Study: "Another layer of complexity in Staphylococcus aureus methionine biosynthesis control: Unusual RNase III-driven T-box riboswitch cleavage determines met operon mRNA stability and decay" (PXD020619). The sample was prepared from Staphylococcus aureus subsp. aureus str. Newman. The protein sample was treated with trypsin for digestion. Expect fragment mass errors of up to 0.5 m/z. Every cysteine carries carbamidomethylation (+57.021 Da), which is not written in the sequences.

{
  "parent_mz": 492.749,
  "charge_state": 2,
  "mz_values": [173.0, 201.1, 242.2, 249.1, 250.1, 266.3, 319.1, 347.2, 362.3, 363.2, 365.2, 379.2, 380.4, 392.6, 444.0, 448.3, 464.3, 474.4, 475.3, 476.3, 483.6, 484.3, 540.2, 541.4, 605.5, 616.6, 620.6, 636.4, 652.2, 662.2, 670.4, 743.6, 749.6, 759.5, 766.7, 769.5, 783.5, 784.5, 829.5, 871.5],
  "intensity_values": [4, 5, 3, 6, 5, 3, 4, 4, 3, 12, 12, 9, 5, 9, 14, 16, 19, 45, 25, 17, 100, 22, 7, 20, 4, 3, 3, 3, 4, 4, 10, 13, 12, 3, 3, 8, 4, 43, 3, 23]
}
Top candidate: ISNESPMAK(+8) (prob. 99%)
Modified residues: a heavy SILAC label on K9
Elemental formula: C34[13C]6H69N9[15N]2O15S
Theoretical neutral mass: 983.4837 Da
Stretches of unproven order: S5-M7, A8-K9
Assignments: 201.1 (b2), 392.6 (y7^2), 483.6 (parent-18^2), 541.4 (y5), 670.4 (y6), 759.5 (b7), 784.5 (y7), 871.5 (y8)